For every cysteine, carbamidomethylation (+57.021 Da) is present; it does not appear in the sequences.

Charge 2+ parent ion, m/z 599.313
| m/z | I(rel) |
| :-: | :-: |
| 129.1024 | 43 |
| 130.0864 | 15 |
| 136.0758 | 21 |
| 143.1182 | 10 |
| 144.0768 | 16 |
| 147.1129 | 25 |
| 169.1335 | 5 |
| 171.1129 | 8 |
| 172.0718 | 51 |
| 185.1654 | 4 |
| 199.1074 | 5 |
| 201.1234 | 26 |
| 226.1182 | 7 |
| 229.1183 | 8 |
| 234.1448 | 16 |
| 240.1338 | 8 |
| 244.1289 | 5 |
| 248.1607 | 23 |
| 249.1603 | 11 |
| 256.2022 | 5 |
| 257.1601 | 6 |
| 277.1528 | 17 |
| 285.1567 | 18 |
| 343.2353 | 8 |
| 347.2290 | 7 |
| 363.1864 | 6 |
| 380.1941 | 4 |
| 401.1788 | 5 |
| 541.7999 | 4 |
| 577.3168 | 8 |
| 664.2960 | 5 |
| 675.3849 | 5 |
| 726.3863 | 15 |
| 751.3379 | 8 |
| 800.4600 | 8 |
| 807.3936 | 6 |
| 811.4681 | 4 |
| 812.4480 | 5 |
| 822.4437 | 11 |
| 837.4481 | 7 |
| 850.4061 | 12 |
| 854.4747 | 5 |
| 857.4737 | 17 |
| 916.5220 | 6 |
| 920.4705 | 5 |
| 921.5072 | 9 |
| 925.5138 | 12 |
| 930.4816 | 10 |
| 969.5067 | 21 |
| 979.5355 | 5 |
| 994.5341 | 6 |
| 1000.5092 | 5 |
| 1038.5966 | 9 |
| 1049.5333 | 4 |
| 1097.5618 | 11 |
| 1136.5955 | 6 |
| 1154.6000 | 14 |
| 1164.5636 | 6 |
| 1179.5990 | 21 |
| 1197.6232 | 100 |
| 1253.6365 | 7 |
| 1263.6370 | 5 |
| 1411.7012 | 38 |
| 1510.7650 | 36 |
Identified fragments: y1-H2O (129.1024) | y1-NH3 (130.0864) | y1 (147.1129) | a2 (201.1234) | b2 (229.1183) | y9++ (541.7999) | y6 (726.3863) | b7 (807.3936) | y7-NH3 (837.4481) | y7 (854.4747) | b8 (920.4705) | y8 (969.5067) | prec (1197.6232)
Match: DLDKTSFLMK [99%]
Modifications: none | Formula: C53H88N12O17S | Calculated mass: 1196.6111 Da | Order not shown by the fragments: T5-F7

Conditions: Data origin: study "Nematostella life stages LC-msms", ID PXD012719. organism=Nematostella vectensis. Digestion protease: trypsin. The experiment used Q Exactive as its mass spectrometer. Processing: isotope clusters collapsed and converted to charge 1; other peaks left as measured.